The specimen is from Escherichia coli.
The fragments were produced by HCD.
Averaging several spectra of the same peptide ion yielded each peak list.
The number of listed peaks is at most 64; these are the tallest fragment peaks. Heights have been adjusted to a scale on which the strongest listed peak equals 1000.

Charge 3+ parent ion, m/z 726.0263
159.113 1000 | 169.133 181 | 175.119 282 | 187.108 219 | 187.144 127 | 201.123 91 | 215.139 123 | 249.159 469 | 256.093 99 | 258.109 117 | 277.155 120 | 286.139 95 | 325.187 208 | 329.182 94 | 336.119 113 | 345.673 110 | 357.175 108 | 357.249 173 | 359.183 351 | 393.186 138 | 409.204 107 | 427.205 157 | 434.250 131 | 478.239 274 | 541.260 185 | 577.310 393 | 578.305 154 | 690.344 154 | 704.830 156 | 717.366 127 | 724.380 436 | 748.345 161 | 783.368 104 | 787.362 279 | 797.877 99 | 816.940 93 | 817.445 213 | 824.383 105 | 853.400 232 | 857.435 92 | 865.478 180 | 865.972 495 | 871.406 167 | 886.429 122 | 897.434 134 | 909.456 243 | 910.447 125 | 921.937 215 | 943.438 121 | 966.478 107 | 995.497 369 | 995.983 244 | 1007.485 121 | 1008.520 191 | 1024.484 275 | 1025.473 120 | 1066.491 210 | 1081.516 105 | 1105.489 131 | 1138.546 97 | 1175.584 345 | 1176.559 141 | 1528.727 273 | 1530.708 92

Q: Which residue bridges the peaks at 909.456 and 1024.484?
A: Difference 115.028, in line with aspartate (D) (residue mass 115.027).

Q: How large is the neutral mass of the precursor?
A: 2175.057 Da, which is the difference m/z − 1.00728 multiplied by 3.

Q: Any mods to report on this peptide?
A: Yes: oxidation on W17.

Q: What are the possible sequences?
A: SVPVQHPMYIDGQFVTW[Oxidation]R
Reliability: firm

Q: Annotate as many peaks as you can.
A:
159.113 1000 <a2> | 169.133 181 <unknown> | 175.119 282 <y1> | 187.108 219 <b2> | 187.144 127 <unknown> | 201.123 91 <unknown> | 215.139 123 <unknown> | 249.159 469 <unknown> | 256.093 99 <unknown> | 258.109 117 <unknown> | 277.155 120 <unknown> | 286.139 95 <int IDG> | 325.187 208 <int PVQ> | 329.182 94 <unknown> | 336.119 113 <unknown> | 345.673 110 <unknown> | 357.175 108 <unknown> | 357.249 173 <unknown> | 359.183 351 <y2-H2O> | 393.186 138 <unknown> | 409.204 107 <unknown> | 427.205 157 <unknown> | 434.250 131 <unknown> | 478.239 274 <y3> | 541.260 185 <unknown> | 577.310 393 <y4> | 578.305 154 <y4 isotope> | 690.344 154 <int PVQHPM> | 704.830 156 <unknown> | 717.366 127 <unknown> | 724.380 436 <y5> | 748.345 161 <unknown> | 783.368 104 <unknown> | 787.362 279 <unknown> | 797.877 99 <unknown> | 816.940 93 <unknown> | 817.445 213 <unknown> | 824.383 105 <y13-H2O++> | 853.400 232 <unknown> | 857.435 92 <unknown> | 865.478 180 <unknown> | 865.972 495 <unknown> | 871.406 167 <unknown> | 886.429 122 <unknown> | 897.434 134 <y14++> | 909.456 243 <y7> | 910.447 125 <y7 isotope> | 921.937 215 <unknown> | 943.438 121 <unknown> | 966.478 107 <unknown> | 995.497 369 <y16++> | 995.983 244 <y16++ isotope> | 1007.485 121 <unknown> | 1008.520 191 <unknown> | 1024.484 275 <y8> | 1025.473 120 <y8 isotope> | 1066.491 210 <unknown> | 1081.516 105 <unknown> | 1105.489 131 <unknown> | 1138.546 97 <unknown> | 1175.584 345 <unknown> | 1176.559 141 <unknown> | 1528.727 273 <y12> | 1530.708 92 <unknown>

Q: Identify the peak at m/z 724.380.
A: The peak at m/z 724.380 is y5: the last 5 residues (FVTWR), charge 1+.

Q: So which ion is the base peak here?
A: m/z 159.113, ion a2, the first 2 residues (SV), charge 1+, minus CO.

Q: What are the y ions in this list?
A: y1, y3, y4, y5, y7, y8, y12, y14 and y16.